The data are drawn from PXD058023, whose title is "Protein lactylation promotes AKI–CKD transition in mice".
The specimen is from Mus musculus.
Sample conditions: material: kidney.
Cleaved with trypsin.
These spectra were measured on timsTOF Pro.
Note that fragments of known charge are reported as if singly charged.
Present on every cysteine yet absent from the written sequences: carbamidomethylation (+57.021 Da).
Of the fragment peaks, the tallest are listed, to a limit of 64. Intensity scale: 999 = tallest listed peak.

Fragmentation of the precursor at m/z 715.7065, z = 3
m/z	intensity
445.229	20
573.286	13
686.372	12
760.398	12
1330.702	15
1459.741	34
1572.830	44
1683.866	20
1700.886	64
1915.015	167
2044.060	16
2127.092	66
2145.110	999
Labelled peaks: 445.23 b3, 573.29 b4, 686.37 b5, 760.40 y6, 1330.70 y11, 1459.74 y12, 1572.83 y13, 1683.87 y14-NH3, 1700.89 y14, 1915.02 y15, 2044.06 y16, 2145.11 precursor
Match: TEK(+86.04)QLETIDQLHLEYAK
Estimated probability: 40%
Other possibilities: something else, 60%